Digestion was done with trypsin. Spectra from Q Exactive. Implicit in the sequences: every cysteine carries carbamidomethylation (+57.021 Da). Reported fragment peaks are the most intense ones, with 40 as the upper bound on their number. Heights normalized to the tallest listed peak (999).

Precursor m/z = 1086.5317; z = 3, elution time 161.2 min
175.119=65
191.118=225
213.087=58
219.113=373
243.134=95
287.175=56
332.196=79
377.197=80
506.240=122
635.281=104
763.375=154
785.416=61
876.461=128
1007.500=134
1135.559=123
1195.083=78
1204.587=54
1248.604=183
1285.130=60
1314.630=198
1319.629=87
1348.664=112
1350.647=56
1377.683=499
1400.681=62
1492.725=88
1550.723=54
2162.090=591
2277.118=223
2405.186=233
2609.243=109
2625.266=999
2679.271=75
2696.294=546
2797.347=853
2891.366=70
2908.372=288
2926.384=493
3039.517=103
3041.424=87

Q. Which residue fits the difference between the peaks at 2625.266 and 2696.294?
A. A gap of 71.028 fits alanine (A), residue mass 71.037.

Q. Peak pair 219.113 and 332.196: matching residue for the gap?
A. A difference of 113.083 is observed; it matches leucine or isoleucine (L/I), residue mass 113.084.

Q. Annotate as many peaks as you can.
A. 175.119 [y1], 377.197 [y3], 506.240 [y4], 635.281 [y5], 763.375 [y6], 876.461 [y7], 1007.500 [y8], 1135.559 [y9], 1377.683 [y11], 1492.725 [y12], 2162.090 [y18], 2277.118 [y19], 2405.186 [y20], 2625.266 [y22], 2696.294 [y23], 1348.664 [y23++], 2797.347 [y24], 2926.384 [y25], 219.113 [b2], 332.196 [b3], 2679.271 [y23-NH3], 2908.372 [y25-H2O], 191.118 [a2], 243.134 [int IE]

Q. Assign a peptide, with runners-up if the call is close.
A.
- FAIETAGYQDTVARLEDEIQMLKEEMAR (high, 99%)